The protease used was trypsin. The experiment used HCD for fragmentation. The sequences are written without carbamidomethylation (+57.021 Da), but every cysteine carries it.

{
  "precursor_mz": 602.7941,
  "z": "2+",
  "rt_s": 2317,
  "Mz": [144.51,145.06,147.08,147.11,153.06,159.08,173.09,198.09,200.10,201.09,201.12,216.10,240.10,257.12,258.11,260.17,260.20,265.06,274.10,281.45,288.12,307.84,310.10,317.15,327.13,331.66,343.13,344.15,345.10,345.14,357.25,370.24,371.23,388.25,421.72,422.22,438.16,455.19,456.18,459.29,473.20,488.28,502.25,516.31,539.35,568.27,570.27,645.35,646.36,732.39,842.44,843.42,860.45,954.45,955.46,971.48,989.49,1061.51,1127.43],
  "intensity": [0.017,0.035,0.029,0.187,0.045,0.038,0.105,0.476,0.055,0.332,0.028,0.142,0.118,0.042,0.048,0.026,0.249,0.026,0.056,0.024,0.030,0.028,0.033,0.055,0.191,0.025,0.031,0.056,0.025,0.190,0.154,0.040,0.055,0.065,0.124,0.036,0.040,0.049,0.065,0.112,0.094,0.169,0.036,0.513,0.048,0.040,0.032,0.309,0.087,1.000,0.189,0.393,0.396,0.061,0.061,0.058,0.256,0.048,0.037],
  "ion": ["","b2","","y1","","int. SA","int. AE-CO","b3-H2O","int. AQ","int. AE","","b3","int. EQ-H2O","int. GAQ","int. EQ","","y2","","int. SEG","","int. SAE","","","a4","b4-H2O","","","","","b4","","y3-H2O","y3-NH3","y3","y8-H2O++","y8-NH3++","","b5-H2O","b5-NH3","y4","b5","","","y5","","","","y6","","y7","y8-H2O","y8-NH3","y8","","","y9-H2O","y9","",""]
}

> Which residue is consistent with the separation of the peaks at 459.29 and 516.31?
Gap: 57.02 | Match: glycine (G) | Residue mass: 57.02

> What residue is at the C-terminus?
The residue is lysine (K).

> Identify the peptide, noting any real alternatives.
GSAEQSEGAQLK
Probability correct: 99%

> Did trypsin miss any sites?
Missed cleavages: none.

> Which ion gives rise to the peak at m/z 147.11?
m/z 147.11 corresponds to y1, i.e. the last residue (K), charge 1+.